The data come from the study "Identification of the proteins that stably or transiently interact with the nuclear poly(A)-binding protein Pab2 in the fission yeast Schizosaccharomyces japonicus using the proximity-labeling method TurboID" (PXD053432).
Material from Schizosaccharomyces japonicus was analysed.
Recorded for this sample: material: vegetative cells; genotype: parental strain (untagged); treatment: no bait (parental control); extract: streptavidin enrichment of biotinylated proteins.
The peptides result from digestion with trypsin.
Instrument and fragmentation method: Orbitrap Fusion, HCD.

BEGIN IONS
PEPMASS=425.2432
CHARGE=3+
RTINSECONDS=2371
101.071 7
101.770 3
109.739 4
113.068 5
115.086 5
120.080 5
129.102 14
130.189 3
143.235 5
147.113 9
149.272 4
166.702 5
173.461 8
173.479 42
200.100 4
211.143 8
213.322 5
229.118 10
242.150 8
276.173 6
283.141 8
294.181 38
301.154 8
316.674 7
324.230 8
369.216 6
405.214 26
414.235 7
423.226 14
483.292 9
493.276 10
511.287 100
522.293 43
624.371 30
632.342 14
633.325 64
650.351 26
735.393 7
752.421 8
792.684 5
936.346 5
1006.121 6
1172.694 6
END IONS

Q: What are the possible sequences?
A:
1. DGKPLLQVEFK - 99%

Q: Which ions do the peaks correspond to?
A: immonium Q = 101.07, immonium F = 120.08, y1-H2O = 129.10, y1 = 147.11, int PL = 211.14, int VE = 229.12, int LQ = 242.15, b3-H2O = 283.14, y2 = 294.18, b3 = 301.15, y5-H2O^2 = 316.67, int PLL = 324.23, y3-H2O = 405.21, y3 = 423.23, a5 = 483.29, b5-H2O = 493.28, b5 = 511.29, y4 = 522.29, b6 = 624.37, y5-H2O = 632.34, y5-NH3 = 633.33, y5 = 650.35

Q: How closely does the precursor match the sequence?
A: Against the calculated m/z of 425.2432, the error is 0.0 ppm.